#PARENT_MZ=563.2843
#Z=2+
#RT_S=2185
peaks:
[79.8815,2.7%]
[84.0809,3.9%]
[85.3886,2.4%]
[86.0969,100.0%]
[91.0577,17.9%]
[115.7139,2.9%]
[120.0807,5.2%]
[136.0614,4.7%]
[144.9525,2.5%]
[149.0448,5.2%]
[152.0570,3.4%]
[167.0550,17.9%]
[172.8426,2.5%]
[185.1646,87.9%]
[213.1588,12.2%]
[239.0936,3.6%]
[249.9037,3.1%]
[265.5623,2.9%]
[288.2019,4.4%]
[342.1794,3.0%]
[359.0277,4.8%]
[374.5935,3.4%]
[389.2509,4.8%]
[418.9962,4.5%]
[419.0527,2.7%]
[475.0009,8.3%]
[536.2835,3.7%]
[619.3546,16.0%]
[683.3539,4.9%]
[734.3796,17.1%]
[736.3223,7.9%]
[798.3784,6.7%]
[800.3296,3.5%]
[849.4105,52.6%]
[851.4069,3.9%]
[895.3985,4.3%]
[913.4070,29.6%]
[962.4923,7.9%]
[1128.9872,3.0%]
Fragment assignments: 288.20 y2; 389.25 y3; 536.28 y4; 683.35 y5; 342.18 y5^2; 798.38 y6; 913.41 y7; 213.16 b2; 619.35 y5-CH4SO; 734.38 y6-CH4SO; 849.41 y7-CH4SO; 895.40 y7-H2O; 962.49 y8-CH4SO; 185.16 a2; 86.10 L/I immonium; 120.08 F immonium
Rank 1: VIDDFM[+15.9949]TRL
Estimated probability: 99%
Competing matches: none
Mods: oxidation on M6
Precursor mass error: +0.4 ppm
Bond coverage: 6 of 8
Residues whose order the peaks leave open: V1-I2, R8-L9

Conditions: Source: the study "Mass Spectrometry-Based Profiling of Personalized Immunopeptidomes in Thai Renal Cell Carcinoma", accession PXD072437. Organism of origin: Homo sapiens. Recorded for this sample: material: kidney tumour tissue; clinical group: renal cell carcinoma; extract: HLA class I immunopeptides (W6/32 immunoprecipitation); fraction: 6. Digestion protocol: none (no protease). MS instrument: Q Exactive HF.